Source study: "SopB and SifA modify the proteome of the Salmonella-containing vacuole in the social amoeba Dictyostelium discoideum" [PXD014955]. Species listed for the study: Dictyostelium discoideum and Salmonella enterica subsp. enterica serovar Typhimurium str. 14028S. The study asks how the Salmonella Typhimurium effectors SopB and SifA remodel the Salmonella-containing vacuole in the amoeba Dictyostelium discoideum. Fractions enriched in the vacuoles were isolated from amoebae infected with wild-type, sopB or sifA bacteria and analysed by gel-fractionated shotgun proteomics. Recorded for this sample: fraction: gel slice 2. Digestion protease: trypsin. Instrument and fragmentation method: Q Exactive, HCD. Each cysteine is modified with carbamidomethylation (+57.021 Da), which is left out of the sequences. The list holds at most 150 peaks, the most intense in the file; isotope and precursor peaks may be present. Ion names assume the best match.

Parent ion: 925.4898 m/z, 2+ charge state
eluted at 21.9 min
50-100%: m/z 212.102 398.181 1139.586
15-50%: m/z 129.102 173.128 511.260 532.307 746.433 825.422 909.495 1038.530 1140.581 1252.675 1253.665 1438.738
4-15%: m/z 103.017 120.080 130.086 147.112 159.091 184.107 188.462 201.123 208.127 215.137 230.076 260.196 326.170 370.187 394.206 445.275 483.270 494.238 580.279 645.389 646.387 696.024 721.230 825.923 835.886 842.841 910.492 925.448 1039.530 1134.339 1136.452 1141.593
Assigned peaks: 147.11: y1; 260.20: y2; 445.28: y4; 532.31: y5; 645.39: y6; 746.43: y7; 909.50: y8; 1038.53: y9; 1139.59: y10; 1252.68: y11; 1438.74: y12; 825.42: y14 2+; 201.12: b2; 129.10: y1-H2O; 130.09: y1-NH3; 511.26: y9-NH3 2+; 394.21: b4-H2O; 580.28: b5-H2O; 173.13: a2; 184.11: internal PN-CO; 212.10: internal PN; 215.14: internal LT; 398.18: internal PNW; 159.09: Imm-W; 825.92: y14 2+ isotope; 910.49: y8 isotope; 1039.53: y9 isotope; 1140.58: y10 isotope; 1141.59: y10 2nd isotope
Possible peptides:
  SLPNWLTEYTISNALK: 0.99
Molecular formula: C85H132N20O26; Precursor mass error: +1.6 ppm; Matched intensity: 83%; Protein match: Sacsin/Nov domain-containing protein (DDB_G0268848, Q55EK6); Location: 1837-1852; Protein's organism: Dictyostelium discoideum; Observed mass: 1848.965 Da; Order not fixed by the main ion series: S1-L2, P3-N4, N13-A14